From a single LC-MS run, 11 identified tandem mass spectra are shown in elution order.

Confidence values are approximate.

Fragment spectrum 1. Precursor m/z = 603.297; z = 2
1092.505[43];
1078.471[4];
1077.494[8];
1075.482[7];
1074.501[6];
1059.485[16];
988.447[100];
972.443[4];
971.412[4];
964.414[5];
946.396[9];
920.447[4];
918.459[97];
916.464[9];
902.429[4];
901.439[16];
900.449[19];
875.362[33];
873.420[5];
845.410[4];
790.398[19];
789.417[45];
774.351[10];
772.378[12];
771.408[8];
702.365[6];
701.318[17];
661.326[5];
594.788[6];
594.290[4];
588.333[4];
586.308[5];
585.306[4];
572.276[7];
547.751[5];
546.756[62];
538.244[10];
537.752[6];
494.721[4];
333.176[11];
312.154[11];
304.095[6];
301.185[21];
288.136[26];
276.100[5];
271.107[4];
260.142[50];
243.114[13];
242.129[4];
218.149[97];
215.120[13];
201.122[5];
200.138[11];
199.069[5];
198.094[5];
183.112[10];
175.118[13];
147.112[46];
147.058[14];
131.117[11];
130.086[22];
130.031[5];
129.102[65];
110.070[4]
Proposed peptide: LC[+71.0371]ESNRVDAK
Reliability: 0.90
Measured neutral mass: 1204.579 Da
Annotation: {"y1-18": 129.102, "y1-17": 130.086, "y1": 147.112, "y2-18": 200.138, "y2-17": 201.122, "y2": 218.149, "a2": 260.142, "internal C[+71.0371]E-28": 276.100, "b2": 288.136, "internal C[+71.0371]E": 304.095, "y3": 333.176, "y9-18^2": 537.752, "y9-17^2": 538.244, "y9^2": 546.756, "prec-18^2": 594.290, "prec-17^2": 594.788, "y7-18": 771.408, "b6": 774.351, "y7": 789.417, "b7": 873.420, "y8-18": 900.449, "y8-17": 901.439, "y8": 918.459, "b8-17": 971.412, "b8": 988.447, "b9": 1059.485, "y9-18": 1074.501, "y9-17": 1075.482, "y9": 1092.505}

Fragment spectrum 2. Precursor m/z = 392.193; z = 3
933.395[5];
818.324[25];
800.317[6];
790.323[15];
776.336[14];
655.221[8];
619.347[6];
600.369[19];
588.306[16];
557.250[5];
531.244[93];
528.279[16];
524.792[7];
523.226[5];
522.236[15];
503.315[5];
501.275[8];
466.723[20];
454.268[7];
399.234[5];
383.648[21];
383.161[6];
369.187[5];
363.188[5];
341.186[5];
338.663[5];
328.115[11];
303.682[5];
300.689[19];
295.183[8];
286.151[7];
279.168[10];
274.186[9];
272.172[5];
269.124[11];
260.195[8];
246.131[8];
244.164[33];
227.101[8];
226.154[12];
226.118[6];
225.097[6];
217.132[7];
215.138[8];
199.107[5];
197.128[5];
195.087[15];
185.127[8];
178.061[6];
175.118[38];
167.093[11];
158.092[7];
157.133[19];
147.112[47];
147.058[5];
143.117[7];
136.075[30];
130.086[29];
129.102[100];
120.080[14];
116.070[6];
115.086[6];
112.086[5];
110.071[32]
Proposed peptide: IERPC[+71.0371]C[+71.0371]SPK
Reliability: 0.90
Measured neutral mass: 1173.557 Da
Annotation: {"immonium R-17": 112.086, "y1-18": 129.102, "y1-17": 130.086, "y1": 147.112, "a2": 215.138, "y2-18": 226.154, "y2": 244.164, "b3": 399.234, "y7^2": 466.723, "y8-18^2": 522.236, "y8^2": 531.244, "internal ERPC[+71.0371]": 557.250, "y6": 776.336}

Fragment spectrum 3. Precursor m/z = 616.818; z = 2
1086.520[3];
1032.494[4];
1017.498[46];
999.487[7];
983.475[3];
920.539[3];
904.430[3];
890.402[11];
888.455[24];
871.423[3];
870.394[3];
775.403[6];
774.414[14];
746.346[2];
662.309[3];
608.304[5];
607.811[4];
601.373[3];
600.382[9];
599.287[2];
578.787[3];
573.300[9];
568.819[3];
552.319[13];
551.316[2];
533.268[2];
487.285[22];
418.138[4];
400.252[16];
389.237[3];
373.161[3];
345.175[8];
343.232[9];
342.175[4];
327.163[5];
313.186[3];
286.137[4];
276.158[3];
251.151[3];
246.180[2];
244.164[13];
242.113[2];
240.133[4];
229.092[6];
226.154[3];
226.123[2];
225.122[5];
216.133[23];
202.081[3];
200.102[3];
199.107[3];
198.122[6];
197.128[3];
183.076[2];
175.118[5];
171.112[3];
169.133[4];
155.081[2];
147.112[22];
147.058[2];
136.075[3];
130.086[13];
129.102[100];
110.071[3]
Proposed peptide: SKENC[+71.0371]ISGPVK
Reliability: 0.90
Measured neutral mass: 1231.621 Da
Annotation: {"y1-18": 129.102, "y1-17": 130.086, "y1": 147.112, "internal GP": 155.081, "internal PV-28": 169.133, "internal PV": 197.128, "b2-18": 198.122, "b2-17": 199.107, "b2": 216.133, "internal SGP": 242.113, "y2": 246.180, "b3-18": 327.163, "y3": 343.232, "b3": 345.175, "y4": 400.252, "internal ENC[+71.0371]": 418.138, "y5": 487.285, "y10^2": 573.300, "prec-18^2": 607.811, "prec-17^2": 608.304, "b6": 746.346, "y7": 774.414, "y8-17": 871.423, "y8": 888.455, "b8": 890.402, "y9-18": 999.487, "y9": 1017.498, "b10": 1086.520}

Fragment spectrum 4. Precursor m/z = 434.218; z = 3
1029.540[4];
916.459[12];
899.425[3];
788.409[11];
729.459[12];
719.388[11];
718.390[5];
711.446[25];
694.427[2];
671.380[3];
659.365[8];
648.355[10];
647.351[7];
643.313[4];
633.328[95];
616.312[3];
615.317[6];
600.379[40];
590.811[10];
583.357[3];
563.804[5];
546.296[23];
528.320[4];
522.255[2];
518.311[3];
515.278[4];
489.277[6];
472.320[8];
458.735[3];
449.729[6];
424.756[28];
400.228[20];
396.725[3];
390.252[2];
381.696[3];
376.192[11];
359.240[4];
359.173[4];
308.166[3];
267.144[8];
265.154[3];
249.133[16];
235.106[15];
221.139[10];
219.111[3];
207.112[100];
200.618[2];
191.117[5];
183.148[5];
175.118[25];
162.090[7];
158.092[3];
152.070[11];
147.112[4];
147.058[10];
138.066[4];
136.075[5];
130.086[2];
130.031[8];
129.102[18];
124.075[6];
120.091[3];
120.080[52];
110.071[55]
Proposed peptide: C[+71.0371]PLQEMKPQR
Reliability: 0.90
Measured neutral mass: 1299.632 Da
Annotation: {"a1": 147.058, "y1-17": 158.092, "y1": 175.118, "y3^2": 200.618, "y3": 400.228, "y7-18^2": 449.729, "y7^2": 458.735, "y8^2": 515.278, "y4": 528.320, "y9^2": 563.804, "y5": 659.365, "y6": 788.409, "y7-17": 899.425, "y7": 916.459, "y8": 1029.540}

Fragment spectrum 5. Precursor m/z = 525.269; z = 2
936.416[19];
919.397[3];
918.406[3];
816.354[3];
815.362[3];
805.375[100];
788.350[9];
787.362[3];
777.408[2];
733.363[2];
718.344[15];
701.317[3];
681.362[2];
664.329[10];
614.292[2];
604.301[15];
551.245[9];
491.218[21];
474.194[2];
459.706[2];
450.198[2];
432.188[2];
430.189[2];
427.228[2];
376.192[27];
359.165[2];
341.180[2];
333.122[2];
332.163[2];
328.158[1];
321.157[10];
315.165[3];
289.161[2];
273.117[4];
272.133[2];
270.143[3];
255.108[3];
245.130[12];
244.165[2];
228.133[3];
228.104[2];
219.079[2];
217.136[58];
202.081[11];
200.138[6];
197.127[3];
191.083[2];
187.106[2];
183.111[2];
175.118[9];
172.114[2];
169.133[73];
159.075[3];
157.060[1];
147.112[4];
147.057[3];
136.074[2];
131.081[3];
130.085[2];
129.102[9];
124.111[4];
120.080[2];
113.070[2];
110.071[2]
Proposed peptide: ASNIITEC[+71.0371]K
Reliability: 0.90
Measured neutral mass: 1048.523 Da
Annotation: {"y1-18": 129.102, "y1-17": 130.085, "a2": 131.081, "y1": 147.112, "b2": 159.075, "b3-18": 255.108, "b3": 273.117, "y2": 321.157, "y3-18": 432.188, "y3": 450.198, "y4": 551.245, "y5": 664.329, "y6": 777.408}
Likely co-fragmented peptide: LMSNLDSNR, 2+, precursor 525.25. Ions: y1 175.118, b2 245.130, y2 289.161, b3 332.163, y3 376.192, y4 491.218, y5 604.301, y6 718.344, y7 805.375, y8 936.416

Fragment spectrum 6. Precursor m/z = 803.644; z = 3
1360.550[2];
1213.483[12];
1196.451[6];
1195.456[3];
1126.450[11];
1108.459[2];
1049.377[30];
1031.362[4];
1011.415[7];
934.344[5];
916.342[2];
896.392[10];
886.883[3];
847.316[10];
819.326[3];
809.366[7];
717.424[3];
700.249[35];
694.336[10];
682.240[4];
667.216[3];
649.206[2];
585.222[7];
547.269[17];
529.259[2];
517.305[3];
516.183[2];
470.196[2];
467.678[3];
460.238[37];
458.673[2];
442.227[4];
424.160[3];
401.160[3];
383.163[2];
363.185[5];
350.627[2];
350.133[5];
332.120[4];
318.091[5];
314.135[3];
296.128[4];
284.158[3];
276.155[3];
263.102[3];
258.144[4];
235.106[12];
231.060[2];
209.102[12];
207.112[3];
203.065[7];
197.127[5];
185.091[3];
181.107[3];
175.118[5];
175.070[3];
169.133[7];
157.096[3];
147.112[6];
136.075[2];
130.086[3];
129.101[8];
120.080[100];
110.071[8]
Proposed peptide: HASSSDDFSDFSDDSDFSPSEK
Reliability: 0.99
Chemical formula: C100H137N25O45 | Monoisotopic mass: 2407.9200 Da | Intensity explained: 92% | Measured neutral mass: 2407.910 Da
Annotation: {"immonium H": 110.071, "immonium F": 120.080, "y1-18": 129.101, "y1-17": 130.086, "y1": 147.112, "internal SP-28": 157.096, "internal SS": 175.070, "a2": 181.107, "internal SP": 185.091, "internal SD": 203.065, "internal FS-28": 207.112, "b2": 209.102, "internal DD": 231.060, "internal FS": 235.106, "y2-18": 258.144, "internal DF": 263.102, "y2": 276.155, "b3": 296.128, "internal PSE": 314.135, "internal SDD": 318.091, "internal DFS-18": 332.120, "internal DFS": 350.133, "b7^2": 350.627, "y3": 363.185, "b4": 383.163, "b8^2": 424.160, "y4-18": 442.227, "b9-18^2": 458.673, "y4": 460.238, "b9^2": 467.678, "b5": 470.196, "b10-18^2": 516.183, "y5-18": 529.259, "y5": 547.269, "b6": 585.222, "b7-18": 682.240, "y6": 694.336, "b7": 700.249, "y7": 809.366, "a8": 819.326, "b8": 847.316, "y8": 896.392, "b9-18": 916.342, "b9": 934.344, "y9": 1011.415, "b10-18": 1031.362, "b10": 1049.377, "y10": 1126.450, "y11-18": 1195.456, "b11": 1196.451, "y11": 1213.483, "y12": 1360.550}

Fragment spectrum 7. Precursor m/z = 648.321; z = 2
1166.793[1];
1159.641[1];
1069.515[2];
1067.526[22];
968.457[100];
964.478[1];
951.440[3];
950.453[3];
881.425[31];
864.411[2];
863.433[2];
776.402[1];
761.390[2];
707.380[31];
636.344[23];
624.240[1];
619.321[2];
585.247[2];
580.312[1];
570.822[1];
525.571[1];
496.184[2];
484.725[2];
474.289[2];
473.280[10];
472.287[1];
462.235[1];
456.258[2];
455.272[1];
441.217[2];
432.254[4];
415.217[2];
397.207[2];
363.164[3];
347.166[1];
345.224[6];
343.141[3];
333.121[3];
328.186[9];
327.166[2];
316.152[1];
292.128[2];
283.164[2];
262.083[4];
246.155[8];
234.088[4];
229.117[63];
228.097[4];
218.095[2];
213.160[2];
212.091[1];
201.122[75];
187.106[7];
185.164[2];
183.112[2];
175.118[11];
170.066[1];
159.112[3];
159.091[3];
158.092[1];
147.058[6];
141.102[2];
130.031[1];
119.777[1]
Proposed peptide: DLVSC[+71.0371]AYQVAR
Reliability: 0.90
Measured neutral mass: 1294.627 Da
Annotation: {"y1-17": 158.092, "internal VS-28": 159.112, "y1": 175.118, "internal LV-28": 185.164, "internal VS": 187.106, "a2": 201.122, "internal LV": 213.160, "b2": 229.117, "internal SC[+71.0371]-28": 234.088, "y2": 246.155, "internal SC[+71.0371]": 262.083, "internal YQ": 292.128, "b3": 328.186, "internal SC[+71.0371]A": 333.121, "y3": 345.224, "internal AYQ": 363.164, "b4-18": 397.207, "b4": 415.217, "y7^2": 441.217, "y4-18": 455.272, "y4-17": 456.258, "internal AYQV": 462.235, "y4": 473.280, "internal SC[+71.0371]AY": 496.184, "y5-17": 619.321, "y5": 636.344, "y6": 707.380, "y7": 881.425, "y8-18": 950.453, "y8": 968.457, "y9": 1067.526}

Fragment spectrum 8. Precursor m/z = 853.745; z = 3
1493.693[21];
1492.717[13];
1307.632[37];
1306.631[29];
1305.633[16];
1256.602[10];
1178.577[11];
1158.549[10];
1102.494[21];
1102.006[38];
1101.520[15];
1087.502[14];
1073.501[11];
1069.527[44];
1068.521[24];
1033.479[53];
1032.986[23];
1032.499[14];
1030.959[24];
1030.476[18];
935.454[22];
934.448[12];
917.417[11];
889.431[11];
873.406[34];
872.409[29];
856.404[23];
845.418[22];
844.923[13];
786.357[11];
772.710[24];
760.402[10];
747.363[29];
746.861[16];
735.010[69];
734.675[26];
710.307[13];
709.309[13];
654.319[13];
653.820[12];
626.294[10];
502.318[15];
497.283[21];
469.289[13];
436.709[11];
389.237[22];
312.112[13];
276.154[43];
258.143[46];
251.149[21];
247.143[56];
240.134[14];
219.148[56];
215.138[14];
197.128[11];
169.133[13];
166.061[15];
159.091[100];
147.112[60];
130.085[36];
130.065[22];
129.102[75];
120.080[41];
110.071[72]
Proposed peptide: FVIHC[+71.0371]NSPVWGADKC[+71.0371]EELLEK
Reliability: 0.90
Measured neutral mass: 2558.213 Da
Annotation: {"immonium H": 110.071, "immonium F": 120.080, "y1-18": 129.102, "y2-17^2": 130.065, "y1-17": 130.085, "y1": 147.112, "immonium W": 159.091, "internal PV-28": 169.133, "internal PV": 197.128, "a2": 219.148, "b2": 247.143, "internal IH": 251.149, "y2-18": 258.143, "y2": 276.154, "internal HC[+71.0371]": 312.112, "y3": 389.237, "b7^2": 436.709, "a4": 469.289, "b4": 497.283, "y4": 502.318, "internal PVWGAD": 626.294, "y6": 760.402, "b7": 872.409, "y7-17": 917.417, "y7": 934.448, "b9": 1068.521, "y11": 1305.633}

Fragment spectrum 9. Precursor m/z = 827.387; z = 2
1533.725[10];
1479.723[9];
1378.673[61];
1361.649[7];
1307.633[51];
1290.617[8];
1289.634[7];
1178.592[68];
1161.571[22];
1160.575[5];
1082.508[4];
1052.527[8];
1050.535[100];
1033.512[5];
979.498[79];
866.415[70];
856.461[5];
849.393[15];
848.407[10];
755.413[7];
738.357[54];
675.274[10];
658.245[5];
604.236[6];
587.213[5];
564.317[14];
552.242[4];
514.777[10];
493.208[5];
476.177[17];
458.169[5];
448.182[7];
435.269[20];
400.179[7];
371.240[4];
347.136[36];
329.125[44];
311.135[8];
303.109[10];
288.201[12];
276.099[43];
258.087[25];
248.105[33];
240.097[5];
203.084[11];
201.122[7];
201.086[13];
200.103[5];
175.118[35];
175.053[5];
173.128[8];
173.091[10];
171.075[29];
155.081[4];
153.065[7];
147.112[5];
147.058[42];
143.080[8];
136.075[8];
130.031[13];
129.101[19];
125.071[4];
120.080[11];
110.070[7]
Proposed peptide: C[+71.0371]TAEQALQC[+71.0371]EFLR
Reliability: 0.90
Measured neutral mass: 1652.759 Da
Annotation: {"immonium F": 120.080, "a1": 147.058, "internal TA-18": 155.081, "internal TA": 173.091, "y1": 175.118, "internal QA": 200.103, "internal AE": 201.086, "a2": 248.105, "b2-18": 258.087, "b2": 276.099, "y2": 288.201, "internal QC[+71.0371]": 303.109, "b3-18": 329.125, "b3": 347.136, "internal AEQA": 400.179, "y3": 435.269, "a4": 448.182, "b4-18": 458.169, "b4": 476.177, "y4": 564.317, "b5-17": 587.213, "b5": 604.236, "b6-17": 658.245, "b6": 675.274, "y5": 738.357, "y6-18": 848.407, "y6-17": 849.393, "y6": 866.415, "y7": 979.498, "y8-17": 1033.512, "y8": 1050.535, "y9-18": 1160.575, "y9-17": 1161.571, "y9": 1178.592, "y10-18": 1289.634, "y10-17": 1290.617, "y10": 1307.633, "y11-17": 1361.649, "y11": 1378.673, "y12": 1479.723}

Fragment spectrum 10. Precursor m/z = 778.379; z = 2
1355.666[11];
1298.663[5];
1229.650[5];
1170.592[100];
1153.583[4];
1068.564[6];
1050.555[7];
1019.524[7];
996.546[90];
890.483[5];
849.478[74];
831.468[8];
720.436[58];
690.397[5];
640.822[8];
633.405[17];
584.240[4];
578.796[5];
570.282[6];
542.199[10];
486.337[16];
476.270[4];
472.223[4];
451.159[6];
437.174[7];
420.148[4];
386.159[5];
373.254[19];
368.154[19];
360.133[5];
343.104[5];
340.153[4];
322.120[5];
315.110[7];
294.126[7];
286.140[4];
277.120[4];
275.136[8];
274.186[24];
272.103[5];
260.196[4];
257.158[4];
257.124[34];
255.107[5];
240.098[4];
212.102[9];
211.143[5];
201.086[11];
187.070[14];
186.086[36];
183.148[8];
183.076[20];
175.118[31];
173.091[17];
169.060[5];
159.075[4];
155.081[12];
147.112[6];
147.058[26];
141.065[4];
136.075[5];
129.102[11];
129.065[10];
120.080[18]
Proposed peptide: EAGQC[+71.0371]FESFLVVR
Reliability: 0.90
Measured neutral mass: 1554.743 Da
Annotation: {"immonium F": 120.080, "internal AG": 129.065, "a2": 173.091, "y1": 175.118, "b2-18": 183.076, "internal GQ": 186.086, "b2": 201.086, "b3-18": 240.098, "internal AGQ": 257.124, "y2-17": 257.158, "y2": 274.186, "internal C[+71.0371]F-28": 294.126, "internal C[+71.0371]F": 322.120, "internal GQC[+71.0371]": 360.133, "b4-18": 368.154, "y3": 373.254, "internal C[+71.0371]FE": 451.159, "y4": 486.337, "b5-18": 542.199, "y5": 633.405, "y10-18^2": 640.822, "y6": 720.436, "y7-18": 831.468, "y7": 849.478, "y8": 996.546, "y9": 1170.592, "y11": 1355.666}

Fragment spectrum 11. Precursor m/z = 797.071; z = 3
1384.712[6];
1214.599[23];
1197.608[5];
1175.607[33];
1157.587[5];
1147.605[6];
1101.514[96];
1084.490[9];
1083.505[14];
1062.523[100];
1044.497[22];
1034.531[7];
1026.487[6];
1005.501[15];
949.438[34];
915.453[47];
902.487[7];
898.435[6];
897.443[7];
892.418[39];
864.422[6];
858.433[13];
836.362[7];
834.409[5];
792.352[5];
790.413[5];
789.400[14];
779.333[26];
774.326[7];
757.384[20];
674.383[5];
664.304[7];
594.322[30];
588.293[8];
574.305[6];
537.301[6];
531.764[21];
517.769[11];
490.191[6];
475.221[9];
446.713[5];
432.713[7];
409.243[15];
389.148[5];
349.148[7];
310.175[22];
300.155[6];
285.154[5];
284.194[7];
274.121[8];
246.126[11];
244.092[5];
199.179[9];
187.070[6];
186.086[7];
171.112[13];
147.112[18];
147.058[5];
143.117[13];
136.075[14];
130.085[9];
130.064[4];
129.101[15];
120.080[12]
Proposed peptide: C[+71.0371]VDKFDIIGIIGEGTYGQVYK
Reliability: 0.90
Measured neutral mass: 2388.191 Da
Annotation: {"immonium F": 120.080, "y1-18": 129.101, "y1-17": 130.085, "immonium Y": 136.075, "internal IG-28": 143.117, "a1": 147.058, "y1": 147.112, "internal IG": 171.112, "internal GQ": 186.086, "internal GE": 187.070, "internal GEG": 244.092, "a2": 246.126, "b2": 274.121, "internal IIG": 284.194, "internal GQV": 285.154, "internal IGE": 300.155, "y2": 310.175, "internal YGQ": 349.148, "b3": 389.148, "y3": 409.243, "b7^2": 446.713, "b9^2": 531.764, "y4": 537.301, "y5": 594.322, "b5": 664.304, "y6": 757.384, "b6": 779.333, "y7": 858.433, "a7": 864.422, "b7": 892.418, "y8-18": 897.443, "y8": 915.453, "b8": 1005.501, "y9-18": 1026.487, "a9": 1034.531, "y9": 1044.497, "b9": 1062.523, "y10-18": 1083.505, "y10-17": 1084.490, "y10": 1101.514, "a10": 1147.605, "b10-18": 1157.587, "b10": 1175.607, "y11": 1214.599, "y13": 1384.712}

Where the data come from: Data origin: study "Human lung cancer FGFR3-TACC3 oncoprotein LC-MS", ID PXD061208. The specimen is from Homo sapiens. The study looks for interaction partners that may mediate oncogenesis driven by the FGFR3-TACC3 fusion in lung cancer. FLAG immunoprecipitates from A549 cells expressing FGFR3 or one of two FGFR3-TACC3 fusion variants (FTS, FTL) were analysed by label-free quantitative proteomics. RIPA lysis, anti-FLAG M2 bead immunoprecipitation, FASP trypsin digestion; nanoLC (C18, 60 min gradient) on Orbitrap Exploris 480 with FAIMS (-40/-60 V), DDA HCD, label-free. Conditions of this sample: strain: A549; material: cell lysate immunoprecipitate; extract: anti-FLAG immunoprecipitation. Proteins were cut into peptides with trypsin. Mass spectrometer: Orbitrap Exploris 480. Fragmentation method: HCD.